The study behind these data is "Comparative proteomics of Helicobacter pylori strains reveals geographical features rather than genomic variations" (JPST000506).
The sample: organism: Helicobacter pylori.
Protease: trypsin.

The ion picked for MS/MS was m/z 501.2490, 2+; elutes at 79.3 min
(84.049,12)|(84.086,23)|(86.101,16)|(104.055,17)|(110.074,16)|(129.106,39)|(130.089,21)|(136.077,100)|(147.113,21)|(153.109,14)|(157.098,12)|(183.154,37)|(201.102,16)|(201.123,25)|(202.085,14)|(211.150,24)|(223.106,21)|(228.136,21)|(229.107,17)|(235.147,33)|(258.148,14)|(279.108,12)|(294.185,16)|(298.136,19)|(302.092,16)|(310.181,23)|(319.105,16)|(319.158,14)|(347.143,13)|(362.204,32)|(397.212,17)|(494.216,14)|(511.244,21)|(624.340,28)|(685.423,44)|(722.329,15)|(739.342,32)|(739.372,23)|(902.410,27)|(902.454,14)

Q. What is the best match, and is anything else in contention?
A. VYDLNSYK
Certainty: 99%
Competing matches: none in contention

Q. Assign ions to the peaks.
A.
y1: 147.113
y2: 310.181
y3: 397.212
y4: 511.244
y5: 624.340
y6: 739.372
y7: 902.410
y1-NH3: 130.089
y4-NH3: 494.216
y6-NH3: 722.329
a2: 235.147
immonium Y: 136.077

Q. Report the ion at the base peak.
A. That's immonium Y at m/z 136.077, in other words the immonium ion of tyrosine.

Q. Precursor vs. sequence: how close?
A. A theoretical m/z of 501.2506 puts the error at -3.1 ppm.